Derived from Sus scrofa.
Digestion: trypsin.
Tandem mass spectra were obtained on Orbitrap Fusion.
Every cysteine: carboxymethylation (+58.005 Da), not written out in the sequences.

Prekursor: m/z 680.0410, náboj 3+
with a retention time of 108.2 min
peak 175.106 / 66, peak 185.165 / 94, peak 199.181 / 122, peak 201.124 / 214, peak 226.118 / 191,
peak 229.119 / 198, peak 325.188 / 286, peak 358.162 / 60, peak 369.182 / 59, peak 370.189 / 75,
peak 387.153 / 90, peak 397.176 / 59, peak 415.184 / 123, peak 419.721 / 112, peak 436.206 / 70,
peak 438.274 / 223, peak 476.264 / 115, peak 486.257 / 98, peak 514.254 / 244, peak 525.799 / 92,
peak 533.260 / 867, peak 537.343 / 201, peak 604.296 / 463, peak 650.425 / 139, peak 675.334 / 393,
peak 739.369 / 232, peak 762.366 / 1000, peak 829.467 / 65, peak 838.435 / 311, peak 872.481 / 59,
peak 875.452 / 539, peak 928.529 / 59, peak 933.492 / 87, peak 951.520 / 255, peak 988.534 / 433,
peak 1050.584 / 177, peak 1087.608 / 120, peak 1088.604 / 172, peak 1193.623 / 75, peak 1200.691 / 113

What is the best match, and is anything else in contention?
  VEEGVPQVLVLISAAPSSDK: high

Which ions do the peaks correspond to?
y4+ 436.206; y5+ 533.260; y6+ 604.296; y7+ 675.334; y8+ 762.366; y9+ 875.452; y10+ 988.534; y11+ 1087.608; y12+ 1200.691; b2+ 229.119; b3+ 358.162; b4+ 415.184; b5+ 514.254; b7+ 739.369; b8+ 838.435; b9+ 951.520; b10+ 1050.584; y10-NH3++ 486.257; b4-H2O+ 397.176; a2+ 201.124; internal-PQ 226.118; internal-VPQ 325.188; internal-PSSD 387.153; internal-PQVL 438.274; internal-PQVLV 537.343; internal-PQVLVL 650.425

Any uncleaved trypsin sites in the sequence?
Zero.

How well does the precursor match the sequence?
Using the theoretical m/z of 680.0404, one obtains an error of +0.9 ppm.